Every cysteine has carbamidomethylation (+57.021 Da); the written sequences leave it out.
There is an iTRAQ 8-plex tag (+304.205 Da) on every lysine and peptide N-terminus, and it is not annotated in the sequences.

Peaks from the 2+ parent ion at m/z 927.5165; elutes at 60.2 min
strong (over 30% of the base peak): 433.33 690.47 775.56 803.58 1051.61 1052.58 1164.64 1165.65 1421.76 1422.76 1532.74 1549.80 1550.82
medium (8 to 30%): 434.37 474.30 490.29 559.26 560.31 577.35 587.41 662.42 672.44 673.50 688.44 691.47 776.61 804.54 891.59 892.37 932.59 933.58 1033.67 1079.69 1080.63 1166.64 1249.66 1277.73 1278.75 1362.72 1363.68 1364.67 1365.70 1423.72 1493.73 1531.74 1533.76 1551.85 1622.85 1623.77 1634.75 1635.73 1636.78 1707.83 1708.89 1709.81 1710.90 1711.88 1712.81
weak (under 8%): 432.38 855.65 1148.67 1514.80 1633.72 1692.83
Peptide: QGSLIEFSTILEGR
Match probability: 99%
Other possibilities: nothing close
Elemental formula: C75[13C]7H136N21[15N]O26; Precursor mass error: -0.9 ppm; Intensity explained: 64%; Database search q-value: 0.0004; Residues the ladder does not order: L11-E12, G13-R14
Marked peaks: 1421.76 y13; 1051.61 y9; 1422.76 y13 isotope; 433.33 b1; 1164.64 y10; 803.58 b5; 1052.58 y9 isotope; 690.47 b4; 775.56 y7; 1165.65 y10 isotope; 932.59 b6; 1277.73 y11; 1364.67 y12; 672.44 b4-H2O; 577.35 b3; 1079.69 b7; 662.42 a4; 1278.75 y11 isotope; 474.30 y4; 688.44 y6; 1365.70 y12 isotope; 933.58 b6 isotope; 1249.66 b9-H2O; 490.29 b2; 1362.72 b10-H2O; 1622.85 b12; 1623.77 b12 isotope; 776.61 y7 isotope; 587.41 y5; 804.54 b5 isotope; 691.47 b4 isotope; 1080.63 b7 isotope; 434.37 b1 isotope; 1363.68 b10-H2O isotope; 1148.67 b8-H2O

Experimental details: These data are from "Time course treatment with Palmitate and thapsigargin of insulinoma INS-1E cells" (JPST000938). The sample derives from Rattus rattus. The sample: material: INS-1E insulinoma cells; strain: INS-1E. Protein digestion was performed with trypsin. MS/MS on LTQ Orbitrap Velos, fragmentation by CID. Expect fragment mass errors of up to 0.5 m/z.